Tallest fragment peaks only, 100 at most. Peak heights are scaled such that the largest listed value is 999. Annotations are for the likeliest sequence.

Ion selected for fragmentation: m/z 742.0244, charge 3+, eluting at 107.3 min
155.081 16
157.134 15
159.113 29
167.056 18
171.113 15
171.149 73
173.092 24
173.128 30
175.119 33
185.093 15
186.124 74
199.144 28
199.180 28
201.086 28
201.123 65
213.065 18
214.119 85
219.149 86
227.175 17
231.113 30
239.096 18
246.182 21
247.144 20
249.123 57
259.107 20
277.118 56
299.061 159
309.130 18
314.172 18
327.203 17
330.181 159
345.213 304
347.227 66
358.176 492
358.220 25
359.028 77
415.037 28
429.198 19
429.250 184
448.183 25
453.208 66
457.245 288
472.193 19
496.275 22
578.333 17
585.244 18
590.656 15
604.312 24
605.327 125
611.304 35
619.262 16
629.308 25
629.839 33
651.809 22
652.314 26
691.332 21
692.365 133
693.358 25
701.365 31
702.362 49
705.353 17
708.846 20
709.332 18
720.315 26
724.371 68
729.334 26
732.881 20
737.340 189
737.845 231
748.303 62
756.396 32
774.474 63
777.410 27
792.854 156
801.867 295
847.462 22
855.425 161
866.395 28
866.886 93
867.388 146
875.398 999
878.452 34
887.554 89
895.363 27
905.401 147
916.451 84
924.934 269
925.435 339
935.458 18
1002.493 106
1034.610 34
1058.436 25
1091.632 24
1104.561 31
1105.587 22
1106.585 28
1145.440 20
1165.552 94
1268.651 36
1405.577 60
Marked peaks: 171.15 int. VV-CO, 185.09 int. SP, 199.14 int. VV, 219.15 int. FV-CO, 247.14 int. FV, 249.12 int. FE-CO, 259.11 b2-NH3, 277.12 int. FE, 309.13 int. GNH, 327.20 y3-H2O, 345.21 y3, 358.18 b3-NH3, 448.18 int. FEGN, 457.25 b4-NH3, 472.19 int. GNHY, 604.31 b5-NH3, 605.33 y5, 651.81 y10 2+, 652.31 y10 2+ M+1, 692.37 y6, 708.85 y11 2+, 737.34 y12 2+, 737.85 y12 2+ M+1, 792.85 y13-H2O 2+, 801.87 y13 2+, 855.43 y7, 866.40 y14-H2O 2+, 866.89 y14-NH3 2+, 867.39 y14-NH3 2+ M+1, 875.40 y14 2+, 924.93 y15 2+, 925.44 y15 2+ M+1, 1002.49 y8, 1165.55 y9
Top hit: QFVVFEGNHYFYSPYPTK selected as M+1 - tentative, 60% or Q[+0.9840]FVVFEGNHYFYSPYPTK - doubtful, 30%
The extra dalton could be deamidation or an isotope peak.
From protein: Dolichyl-diphosphooligosaccharide--protein glycosyltransferase subunit 1 (RPN1, P04843)
Protein's organism: Homo sapiens
Precursor neutral mass: 2223.051 Da (M+1 peak)

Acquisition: The biological source of the sample is Homo sapiens. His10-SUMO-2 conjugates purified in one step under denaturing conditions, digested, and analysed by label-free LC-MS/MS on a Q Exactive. Sample details: strain: U2OS; treatment: untreated; time: 0 h; extract: His10-SUMO-2 conjugate purification (denaturing). Proteolysis: trypsin. Fragmented using HCD.